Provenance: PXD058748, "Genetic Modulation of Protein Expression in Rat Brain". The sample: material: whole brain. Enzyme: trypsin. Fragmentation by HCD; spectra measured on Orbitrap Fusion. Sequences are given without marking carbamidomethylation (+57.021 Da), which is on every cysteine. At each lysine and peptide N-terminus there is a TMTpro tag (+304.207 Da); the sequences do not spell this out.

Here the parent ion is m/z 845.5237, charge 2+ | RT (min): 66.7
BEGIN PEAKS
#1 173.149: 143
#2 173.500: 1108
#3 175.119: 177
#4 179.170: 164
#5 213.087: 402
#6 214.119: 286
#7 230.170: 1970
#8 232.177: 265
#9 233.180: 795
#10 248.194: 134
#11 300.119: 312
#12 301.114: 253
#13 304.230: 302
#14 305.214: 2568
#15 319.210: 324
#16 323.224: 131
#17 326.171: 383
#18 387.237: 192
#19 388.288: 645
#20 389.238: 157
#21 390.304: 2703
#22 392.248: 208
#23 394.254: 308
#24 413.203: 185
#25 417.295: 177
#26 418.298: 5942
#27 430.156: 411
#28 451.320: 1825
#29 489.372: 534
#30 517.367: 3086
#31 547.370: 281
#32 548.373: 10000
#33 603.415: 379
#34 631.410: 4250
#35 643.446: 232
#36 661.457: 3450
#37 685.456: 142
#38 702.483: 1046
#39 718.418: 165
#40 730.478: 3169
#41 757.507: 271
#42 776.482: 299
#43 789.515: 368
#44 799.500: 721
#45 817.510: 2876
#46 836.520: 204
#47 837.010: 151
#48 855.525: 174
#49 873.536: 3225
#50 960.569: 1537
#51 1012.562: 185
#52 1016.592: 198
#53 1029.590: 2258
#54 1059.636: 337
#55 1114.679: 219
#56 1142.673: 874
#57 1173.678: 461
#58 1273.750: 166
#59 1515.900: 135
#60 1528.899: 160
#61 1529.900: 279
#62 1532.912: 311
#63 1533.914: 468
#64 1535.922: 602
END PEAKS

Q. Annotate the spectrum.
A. 451.32 (y1) | 548.37 (y2) | 661.46 (y3) | 776.48 (y4) | 873.54 (y5) | 960.57 (y6) | 1059.64 (y7) | 1173.68 (y8) | 418.30 (b1) | 517.37 (b2) | 631.41 (b3) | 730.48 (b4) | 817.51 (b5) | 1029.59 (b7) | 1142.67 (b8) | 643.45 (y3-H2O) | 855.53 (y5-H2O) | 799.50 (b5-H2O) | 1012.56 (b7-NH3) | 390.30 (a1) | 489.37 (a2) | 603.42 (a3) | 702.48 (a4) | 789.52 (a5) | 1114.68 (a8) | 836.52 (parent-H2O²⁺) | 837.01 (parent-NH3²⁺) | 213.09 (internal-PD) | 214.12 (internal-VN) | 300.12 (internal-SPD) | 326.17 (internal-PDL) | 413.20 (internal-SPDL) | 305.21 (whole tag)

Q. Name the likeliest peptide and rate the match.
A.
* LVNVSPDLPK | 99%

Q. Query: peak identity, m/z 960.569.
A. The peak at m/z 960.569 belongs to y6, i.e. the last 6 residues (SPDLPK), charge 1+.

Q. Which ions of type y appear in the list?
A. y1, y2, y3, y4, y5, y6, y7 and y8.

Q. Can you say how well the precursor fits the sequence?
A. We calculate m/z 845.5234, so the error is +0.4 ppm.